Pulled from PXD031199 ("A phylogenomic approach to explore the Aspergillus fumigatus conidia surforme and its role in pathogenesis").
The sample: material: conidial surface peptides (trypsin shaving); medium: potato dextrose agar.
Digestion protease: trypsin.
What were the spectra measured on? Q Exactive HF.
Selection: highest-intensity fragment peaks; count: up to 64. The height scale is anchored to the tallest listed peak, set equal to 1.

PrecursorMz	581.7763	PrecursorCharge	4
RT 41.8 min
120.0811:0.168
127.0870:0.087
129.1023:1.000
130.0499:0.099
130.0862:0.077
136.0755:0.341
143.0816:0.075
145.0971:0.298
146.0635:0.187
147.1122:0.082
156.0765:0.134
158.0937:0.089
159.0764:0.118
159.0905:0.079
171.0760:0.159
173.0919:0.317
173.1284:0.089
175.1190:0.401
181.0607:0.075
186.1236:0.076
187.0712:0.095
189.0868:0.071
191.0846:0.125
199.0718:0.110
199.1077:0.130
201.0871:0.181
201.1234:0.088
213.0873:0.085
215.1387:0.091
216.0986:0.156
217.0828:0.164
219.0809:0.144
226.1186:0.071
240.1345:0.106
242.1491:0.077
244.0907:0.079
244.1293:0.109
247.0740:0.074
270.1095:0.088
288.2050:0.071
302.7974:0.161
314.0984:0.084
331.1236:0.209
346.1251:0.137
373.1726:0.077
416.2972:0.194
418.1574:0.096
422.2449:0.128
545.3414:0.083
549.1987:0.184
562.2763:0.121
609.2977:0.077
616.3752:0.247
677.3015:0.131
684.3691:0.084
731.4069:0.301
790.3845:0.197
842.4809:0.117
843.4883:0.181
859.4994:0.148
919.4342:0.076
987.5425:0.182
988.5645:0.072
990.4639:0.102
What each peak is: 175.12 y(1) +R, 416.30 y(3) +IK, 545.34 y(4) +E, 616.38 y(5) +A, 731.41 y(6) +D, 859.50 y(7) +K, 219.08 b(2) +MS, 549.20 b(5) +SQD, 158.09 y(1)-NH3, 842.48 y(7)-NH3, 191.08 a(2), 331.12 internal-SQD, 346.13 internal-SEE, 418.16 internal-SSQD
Top candidate: MSSQDMASEELQQKDAEIKR (fairly high, 90%)
PTMs: none
Molecular formula: C93H158N28O37S2
Theoretical neutral mass: 2323.0784 Da
Intensity explained: 26%